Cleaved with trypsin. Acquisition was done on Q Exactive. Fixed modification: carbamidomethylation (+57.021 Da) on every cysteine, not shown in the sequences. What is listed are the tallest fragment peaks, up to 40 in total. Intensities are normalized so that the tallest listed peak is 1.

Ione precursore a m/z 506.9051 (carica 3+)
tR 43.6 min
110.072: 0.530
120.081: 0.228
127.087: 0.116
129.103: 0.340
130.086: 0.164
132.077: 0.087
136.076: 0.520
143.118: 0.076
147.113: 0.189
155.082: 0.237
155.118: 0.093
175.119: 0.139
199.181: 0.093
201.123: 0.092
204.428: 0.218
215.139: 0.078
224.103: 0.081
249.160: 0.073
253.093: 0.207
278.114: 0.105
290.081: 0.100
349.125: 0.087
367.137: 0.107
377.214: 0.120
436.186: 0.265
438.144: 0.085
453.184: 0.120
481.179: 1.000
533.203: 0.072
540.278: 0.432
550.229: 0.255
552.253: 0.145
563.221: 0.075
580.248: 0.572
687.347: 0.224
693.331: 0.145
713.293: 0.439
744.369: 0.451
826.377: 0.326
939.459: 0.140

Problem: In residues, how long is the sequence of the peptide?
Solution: Number of residues: 12.

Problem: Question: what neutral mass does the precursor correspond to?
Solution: Mass (neutral) 1517.693 Da, computed as (m/z − 1.00728) × 3.

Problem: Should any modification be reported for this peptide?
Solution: No, there is none to report.

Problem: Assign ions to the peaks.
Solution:
* 110.07 = Imm-H
* 129.10 = y1-H2O+
* 130.09 = y1-NH3+
* 136.08 = Imm-Y
* 147.11 = y1+
* 253.09 = b2+
* 278.11 = int(YN)
* 290.08 = int(CE)
* 349.13 = b3-H2O+
* 367.14 = b3+
* 436.19 = y3+
* 438.14 = int(YNC)
* 453.18 = a4+
* 481.18 = b4+
* 533.20 = y4-NH3+
* 550.23 = y4+
* 552.25 = a5+
* 563.22 = b5-NH3+
* 580.25 = b5+
* 693.33 = b6+
* 713.29 = y5+
* 826.38 = y6+
* 939.46 = y7+

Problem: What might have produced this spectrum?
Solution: {"HDNNVLIYNCEK": "99%"}

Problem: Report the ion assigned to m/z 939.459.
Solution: The ion at m/z 939.459 is y7+, corresponding to the last 7 residues (LIYNCEK), charge 1+.

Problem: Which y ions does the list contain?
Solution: y1, y3, y4, y5, y6 and y7.

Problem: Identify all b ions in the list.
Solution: b2, b3, b4, b5 and b6.

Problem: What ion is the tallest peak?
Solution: What appears at m/z 481.179 is b4+, namely the first 4 residues (HDNN), charge 1+.